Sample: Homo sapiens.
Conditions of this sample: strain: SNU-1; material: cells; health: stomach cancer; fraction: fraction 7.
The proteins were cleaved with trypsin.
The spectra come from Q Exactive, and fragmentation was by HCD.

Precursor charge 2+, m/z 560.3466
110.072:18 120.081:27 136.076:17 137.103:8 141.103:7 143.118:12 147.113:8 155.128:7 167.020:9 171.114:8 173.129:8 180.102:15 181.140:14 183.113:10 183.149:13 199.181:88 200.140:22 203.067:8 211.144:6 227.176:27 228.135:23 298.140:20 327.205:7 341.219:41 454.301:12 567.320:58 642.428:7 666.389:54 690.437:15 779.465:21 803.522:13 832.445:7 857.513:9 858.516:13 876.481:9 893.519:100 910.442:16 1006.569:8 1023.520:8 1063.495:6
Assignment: LINLVGESLR[+6.0201] - 99%
Mods: a heavy SILAC label on R10; Calculated monoisotopic mass: 1118.6755 Da; Precursor error: +2.8 ppm; Matched intensity: 57%; Cleavages seen: 5 of 9; From protein: Large proline-rich protein BAG6 (BAG6, P46379); Protein positions: 322-331; Organism: Homo sapiens; Residues whose order the peaks leave open: G6-L9
Fragment assignments: 181.140 y1; 567.320 y5; 666.389 y6; 893.519 y8; 227.176 b2; 341.219 b3; 454.301 b4; 199.181 a2; 200.140 int. IN-CO; 228.135 int. IN; 327.205 int. NLV